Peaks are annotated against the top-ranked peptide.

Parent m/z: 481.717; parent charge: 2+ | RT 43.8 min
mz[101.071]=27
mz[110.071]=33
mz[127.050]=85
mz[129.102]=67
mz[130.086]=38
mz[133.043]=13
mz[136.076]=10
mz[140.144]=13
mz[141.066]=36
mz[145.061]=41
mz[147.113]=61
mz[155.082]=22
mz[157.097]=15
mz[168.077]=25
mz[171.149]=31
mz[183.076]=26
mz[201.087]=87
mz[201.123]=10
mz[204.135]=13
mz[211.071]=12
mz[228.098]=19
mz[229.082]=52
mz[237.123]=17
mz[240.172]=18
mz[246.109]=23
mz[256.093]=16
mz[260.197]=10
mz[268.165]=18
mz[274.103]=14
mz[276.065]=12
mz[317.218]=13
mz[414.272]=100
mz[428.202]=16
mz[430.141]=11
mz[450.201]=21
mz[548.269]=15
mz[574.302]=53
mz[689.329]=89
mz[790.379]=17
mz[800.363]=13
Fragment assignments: 147.113 [y(1)+ +K], 260.197 [y(2)+ +I], 317.218 [y(3)+ +G], 414.272 [y(4)+ +P], 574.302 [y(5)+ +C(+57.02)], 689.329 [y(6)+ +D], 790.379 [y(7)+ +T], 274.103 [b(2)+ +(+57.02)-DT], 129.102 [y(1)-H2O+], 130.086 [y(1)-NH3+], 256.093 [b(2)-H2O+], 145.061 [a(1)+], 246.109 [a(2)+], 268.165 [int PGI], 430.141 [int DC(+57.02)PG], 133.043 [imm C(cam)]
Call: (+57.02)-DTDC(+57.02)PGIK, fairly high
Theoretical neutral mass: 961.4175 Da
Share of listed intensity explained: 48%
Source protein: Elafin (PI3, P19957)
Position in protein: 95-102
Taxon: Homo sapiens
Precursor neutral mass: 961.419 Da

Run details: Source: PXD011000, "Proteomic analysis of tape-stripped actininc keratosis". Taxonomy: Homo sapiens. Enzymatic digestion was performed using trypsin. Instrument used: Q Exactive. Fragmentation used: HCD.